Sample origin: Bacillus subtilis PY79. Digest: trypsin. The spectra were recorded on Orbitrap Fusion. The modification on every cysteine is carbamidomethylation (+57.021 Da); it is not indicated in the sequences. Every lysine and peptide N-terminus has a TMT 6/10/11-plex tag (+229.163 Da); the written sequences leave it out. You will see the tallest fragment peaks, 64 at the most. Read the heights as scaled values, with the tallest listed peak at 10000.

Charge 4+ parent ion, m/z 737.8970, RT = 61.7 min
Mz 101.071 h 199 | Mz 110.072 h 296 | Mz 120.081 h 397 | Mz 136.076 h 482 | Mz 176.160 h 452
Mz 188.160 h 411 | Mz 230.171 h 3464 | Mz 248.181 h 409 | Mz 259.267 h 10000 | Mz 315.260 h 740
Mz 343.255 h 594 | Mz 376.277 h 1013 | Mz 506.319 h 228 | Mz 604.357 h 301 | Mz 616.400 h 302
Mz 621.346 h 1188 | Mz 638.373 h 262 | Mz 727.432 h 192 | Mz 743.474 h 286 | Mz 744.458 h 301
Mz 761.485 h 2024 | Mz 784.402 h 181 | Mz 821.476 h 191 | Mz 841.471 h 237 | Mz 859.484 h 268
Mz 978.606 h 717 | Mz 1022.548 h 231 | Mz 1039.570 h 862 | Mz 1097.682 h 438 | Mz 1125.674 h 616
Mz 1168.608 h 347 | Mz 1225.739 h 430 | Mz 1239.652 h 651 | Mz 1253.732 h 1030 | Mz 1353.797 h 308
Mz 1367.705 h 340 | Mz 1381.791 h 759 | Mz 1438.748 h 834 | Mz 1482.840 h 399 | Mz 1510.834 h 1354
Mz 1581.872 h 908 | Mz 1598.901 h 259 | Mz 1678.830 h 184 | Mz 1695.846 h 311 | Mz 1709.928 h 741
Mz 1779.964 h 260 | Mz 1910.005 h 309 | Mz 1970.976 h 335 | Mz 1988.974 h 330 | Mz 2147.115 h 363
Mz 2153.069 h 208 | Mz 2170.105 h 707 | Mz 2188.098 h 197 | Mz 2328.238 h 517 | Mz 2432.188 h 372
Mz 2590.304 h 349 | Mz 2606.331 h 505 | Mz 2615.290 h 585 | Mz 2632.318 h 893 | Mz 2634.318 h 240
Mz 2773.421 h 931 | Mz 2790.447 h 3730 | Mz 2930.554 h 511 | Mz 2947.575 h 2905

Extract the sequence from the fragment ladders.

The precursor at m/z 737.8970, charge 4+, has a neutral mass of 2947.559 Da.

The y ions, taken from the C-terminus, build up from water plus a proton (19.018):
y1 376.277: +357.259 = K(+229.16)
y? 761.485: +385.208 = residues not identified by this step
y? 1039.570: +278.085 = a mass that would fit D + Y, or M + M(+15.99)
y? 1168.608: +129.038 = E
y? 1239.652: +71.044 = A
y? 1367.705: +128.053 = Q
y? 1438.748: +71.043 = A
y? 1695.846: +257.098 = a mass that would fit A + W, or C(+57.02) + P, or E + Q
y? 1970.976: +275.130 = a mass that would fit F + Q
y? 2328.238: +357.262 = K(+229.16)
y? 2606.331: +278.093 = a mass that would fit D + Y, or F + M, or M + M(+15.99)
Last y ion to whole peptide (MH+): 342.24 = L/I with the terminal +229.16

b fragments, read from the N-terminus, starting with one proton (1.007):
b1 343.255: +342.248 = L/I with the terminal +229.16
b2 506.319: +163.064 = Y
b3 621.346: +115.027 = D
b4 978.606: +357.260 = K(+229.16)
b5 1125.674: +147.068 = F
b6 1253.732: +128.058 = Q
b7 1381.791: +128.059 = Q
b8 1510.834: +129.043 = E
b9 1581.872: +71.038 = A
b10 1709.928: +128.056 = Q
b12 1910.005: +200.077 = a mass that would fit A + E
b14 2188.098: +278.093 = a mass that would fit D + Y, or F + M, or M + M(+15.99)

So far the sequence reads LYDKFQQEAQAE[278.093 Da][385.208 Da]K, with masses in place of the unread parts. L is written for L/I.

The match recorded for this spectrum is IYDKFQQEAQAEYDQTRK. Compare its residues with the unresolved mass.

278.093: YD, 278.090 by calculation
385.208: QTR, 385.207 by calculation
Calculated mass 2947.565 Da; observed 2947.559 Da.

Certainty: 99%
Annotation: [(376.277, "y1+"), (761.485, "y4+"), (1039.570, "y6+"), (1168.608, "y7+"), (1239.652, "y8+"), (1367.705, "y9+"), (1438.748, "y10+"), (784.402, "y11++"), (1695.846, "y12+"), (1970.976, "y14+"), (2328.238, "y15+"), (2606.331, "y17+"), (343.255, "b1+"), (506.319, "b2+"), (621.346, "b3+"), (978.606, "b4+"), (1125.674, "b5+"), (1253.732, "b6+"), (1381.791, "b7+"), (1510.834, "b8+"), (1581.872, "b9+"), (1709.928, "b10+"), (1910.005, "b12+"), (2188.098, "b14+"), (616.400, "y3-NH3+"), (743.474, "y4-H2O+"), (744.458, "y4-NH3+"), (859.484, "y5-NH3+"), (1022.548, "y6-NH3+"), (1678.830, "y12-NH3+"), (2170.105, "b14-H2O+"), (315.260, "a1+"), (1097.682, "a5+"), (1225.739, "a6+"), (1353.797, "a7+"), (1482.840, "a8+"), (101.071, "imm(Q)"), (120.081, "imm(F)"), (136.076, "imm(Y)"), (230.171, "whole tag")]